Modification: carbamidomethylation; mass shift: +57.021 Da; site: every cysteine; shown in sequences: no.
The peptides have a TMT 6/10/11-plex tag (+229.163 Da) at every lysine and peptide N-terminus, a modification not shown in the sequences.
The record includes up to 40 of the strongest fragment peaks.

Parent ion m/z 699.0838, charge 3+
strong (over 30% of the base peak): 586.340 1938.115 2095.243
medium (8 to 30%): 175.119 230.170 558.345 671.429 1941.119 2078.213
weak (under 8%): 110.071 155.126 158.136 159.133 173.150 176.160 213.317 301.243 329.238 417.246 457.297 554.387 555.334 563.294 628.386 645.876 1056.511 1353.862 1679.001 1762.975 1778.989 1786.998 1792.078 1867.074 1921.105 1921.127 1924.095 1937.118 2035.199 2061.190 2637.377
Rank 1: AIKEKEYEIER
Estimated probability: 90%
Molecular formula: C86[13C]12H162N19[15N]3O27 | Theoretical neutral mass: 2094.2293 Da | Mass error: +0.1 ppm | Bond coverage: 3 of 10 | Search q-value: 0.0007 | Protein: Desmoplakin (DSP, P15924) | Protein positions: 1163-1173 | Taxon: Homo sapiens | Neutral mass: 2094.230 Da | Order not shown by the fragments: A1-E8
What each peak is:
y1 175.119
intact tag 230.170
y3 417.246
b8 1679.001
b9 1792.078
b10 1921.127
precursor 2095.243

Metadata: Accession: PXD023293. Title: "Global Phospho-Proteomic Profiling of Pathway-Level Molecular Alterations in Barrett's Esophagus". Material from Homo sapiens was analysed. Conditions of this sample: material: esophageal biopsy; multiplexed: Barrett's esophagus, paired adjacent normal and non-Barrett's control biopsies. For digestion, trypsin was used. The peptides were measured on Q Exactive HF-X. Processing: isotope clusters collapsed and converted to charge 1; other peaks left as measured.